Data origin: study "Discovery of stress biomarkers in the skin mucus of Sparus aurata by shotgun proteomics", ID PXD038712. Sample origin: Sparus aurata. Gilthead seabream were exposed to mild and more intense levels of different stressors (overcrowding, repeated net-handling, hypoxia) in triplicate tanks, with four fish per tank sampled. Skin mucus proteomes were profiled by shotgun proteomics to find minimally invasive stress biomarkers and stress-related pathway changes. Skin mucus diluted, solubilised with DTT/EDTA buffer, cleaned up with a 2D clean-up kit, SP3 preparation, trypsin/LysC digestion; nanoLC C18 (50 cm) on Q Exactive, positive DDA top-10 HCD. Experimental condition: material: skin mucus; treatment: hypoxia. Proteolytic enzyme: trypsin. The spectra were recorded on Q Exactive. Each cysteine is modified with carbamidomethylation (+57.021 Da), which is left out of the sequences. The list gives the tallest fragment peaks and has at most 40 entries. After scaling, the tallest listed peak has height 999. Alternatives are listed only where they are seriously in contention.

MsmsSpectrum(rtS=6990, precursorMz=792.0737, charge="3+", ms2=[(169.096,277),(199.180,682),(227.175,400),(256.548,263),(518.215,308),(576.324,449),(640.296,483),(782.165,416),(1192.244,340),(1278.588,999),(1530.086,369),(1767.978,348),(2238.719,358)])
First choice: ILEQIDALSLPDNFNDCRIK (confidence 60%) or another sequence or form (confidence 40%)
Precursor neutral mass: 2373.199 Da
Peak labels:
| m/z | ion |
|---|---|
| 576.32 | y4 |
| 1278.59 | y10 |
| 227.18 | b2 |
| 199.18 | a2 |